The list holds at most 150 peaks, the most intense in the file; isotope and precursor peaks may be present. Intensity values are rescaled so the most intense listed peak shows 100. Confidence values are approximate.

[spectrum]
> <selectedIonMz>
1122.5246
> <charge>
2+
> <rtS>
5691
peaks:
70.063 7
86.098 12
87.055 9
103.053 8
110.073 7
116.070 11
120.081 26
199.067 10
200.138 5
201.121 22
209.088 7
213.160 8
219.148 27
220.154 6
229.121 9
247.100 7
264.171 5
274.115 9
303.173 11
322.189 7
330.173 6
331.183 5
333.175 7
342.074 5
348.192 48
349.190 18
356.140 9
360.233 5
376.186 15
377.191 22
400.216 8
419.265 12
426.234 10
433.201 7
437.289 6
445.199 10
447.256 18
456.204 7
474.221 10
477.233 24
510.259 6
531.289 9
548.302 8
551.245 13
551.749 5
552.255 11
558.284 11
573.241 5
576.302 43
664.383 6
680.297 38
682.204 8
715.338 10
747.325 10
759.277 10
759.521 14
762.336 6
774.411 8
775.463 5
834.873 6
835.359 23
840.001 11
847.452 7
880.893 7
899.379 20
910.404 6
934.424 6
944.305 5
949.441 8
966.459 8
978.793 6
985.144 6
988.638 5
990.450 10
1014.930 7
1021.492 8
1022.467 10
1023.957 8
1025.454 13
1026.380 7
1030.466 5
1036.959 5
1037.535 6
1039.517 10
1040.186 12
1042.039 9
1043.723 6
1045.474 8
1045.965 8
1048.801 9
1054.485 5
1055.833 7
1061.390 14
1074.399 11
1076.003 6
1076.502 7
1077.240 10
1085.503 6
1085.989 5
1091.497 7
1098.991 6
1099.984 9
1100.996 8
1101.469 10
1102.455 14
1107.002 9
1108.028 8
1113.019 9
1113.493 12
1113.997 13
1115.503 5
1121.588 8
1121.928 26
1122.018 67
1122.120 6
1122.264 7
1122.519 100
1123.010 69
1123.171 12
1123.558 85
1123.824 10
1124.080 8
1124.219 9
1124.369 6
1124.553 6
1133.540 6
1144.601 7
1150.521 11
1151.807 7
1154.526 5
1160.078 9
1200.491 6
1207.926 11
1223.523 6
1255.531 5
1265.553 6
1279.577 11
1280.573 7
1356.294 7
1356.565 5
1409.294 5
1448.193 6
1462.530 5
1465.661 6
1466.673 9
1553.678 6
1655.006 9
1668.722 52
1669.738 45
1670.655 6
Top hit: SLFVEPEYEEEIVENDFR
Match confidence: 99%
Formula: C101H146N22O36
Share of listed intensity explained: 35%
Bond coverage: 11 of 17
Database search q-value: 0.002
Observed mass: 2243.035 Da
Cleavage: one end was not made by the enzyme
Order not shown by the fragments: S1-L2, P6-Y8, E11-I12, N15-D16, F17-R18
Peak annotations: 1122.519 = prec++ | 1668.722 = y13 | 348.192 = b3 | 1669.738 = y13 13C | 576.302 = b5 | 680.297 = y5 | 120.081 = immonium F | 201.121 = b2 | 899.379 = y14++ | 447.256 = b4 | 376.186 = int. FVE | 551.245 = y4 | 1113.997 = prec-H2O++ 13C | 419.265 = a4 | 1113.493 = prec-H2O++ | 86.098 = immonium L/I | 1150.521 = y9 | 1279.577 = y10 | 558.284 = b5-H2O | 1022.467 = y16++ | 356.140 = int. EPE | 87.055 = immonium N | 1466.673 = b12 13C | 548.302 = a5 | 1021.492 = y8 | 1280.573 = y10 13C | 70.063 = immonium P | 322.189 = y2 | 1223.523 = b10 | 1553.678 = y12-H2O | 1465.661 = b12 | 762.336 = y6-NH3 | 834.873 = y13++ | 330.173 = b3-H2O

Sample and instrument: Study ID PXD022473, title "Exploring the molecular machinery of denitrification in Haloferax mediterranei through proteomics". Sample: Haloferax mediterranei ATCC 33500. Sample details: strain: R-4 (ATCC 33500); material: membrane fraction (detergent micelles); genotype: wild type; treatment: anaerobic with 50 mM nitrate (denitrifying); time: 6 days anaerobic incubation; medium: 20% salt water with 0.5% yeast extract; extract: Triton X-100 solubilised membrane proteins; method: reversed-phase peptide LC, positive ESI QTOF, Auto MS/MS. Proteolytic enzyme: trypsin. Frag. method: CID.